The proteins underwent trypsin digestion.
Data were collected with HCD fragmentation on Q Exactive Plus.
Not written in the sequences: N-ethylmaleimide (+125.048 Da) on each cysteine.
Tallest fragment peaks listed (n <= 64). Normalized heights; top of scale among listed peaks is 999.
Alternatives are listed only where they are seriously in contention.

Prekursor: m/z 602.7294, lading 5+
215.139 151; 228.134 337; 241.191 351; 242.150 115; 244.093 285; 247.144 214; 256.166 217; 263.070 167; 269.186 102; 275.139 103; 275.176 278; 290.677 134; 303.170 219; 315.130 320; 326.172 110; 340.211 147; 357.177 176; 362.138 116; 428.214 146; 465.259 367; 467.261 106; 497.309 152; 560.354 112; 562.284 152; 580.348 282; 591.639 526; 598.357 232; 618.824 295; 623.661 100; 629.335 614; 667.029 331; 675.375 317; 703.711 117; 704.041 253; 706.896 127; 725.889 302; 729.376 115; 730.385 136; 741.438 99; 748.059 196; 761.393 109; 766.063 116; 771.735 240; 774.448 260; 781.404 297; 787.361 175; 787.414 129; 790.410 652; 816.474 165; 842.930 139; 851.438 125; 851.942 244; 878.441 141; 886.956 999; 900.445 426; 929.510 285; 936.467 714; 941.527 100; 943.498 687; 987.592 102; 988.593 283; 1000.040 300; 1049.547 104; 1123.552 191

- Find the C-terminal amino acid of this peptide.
  Lysine, written K.

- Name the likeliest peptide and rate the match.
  {"IAALQTVADQLIAQNHYASNLVDEKRK": "secure, 99%"}

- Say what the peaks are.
  256.17  b3
315.13  int(ADQ)
357.18  int(DQL)
428.21  int(ADQL)
497.31  b5
560.35  y4
580.35  b6-H2O
591.64  y15+++
598.36  b6
629.34  y16+++
667.03  y17+++
675.38  y5
730.39  y12++
748.06  y19+++
771.74  y20+++
774.45  y6
787.41  y13++
842.93  y14-NH3++
851.44  y14++
851.94  y14++ isotope
878.44  y15-NH3++
886.96  y15++
943.50  y16++
1000.04  y17++

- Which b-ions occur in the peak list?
  b3, b5 and b6.

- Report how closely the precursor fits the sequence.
  Calculated m/z: 602.7281; error: +2.1 ppm.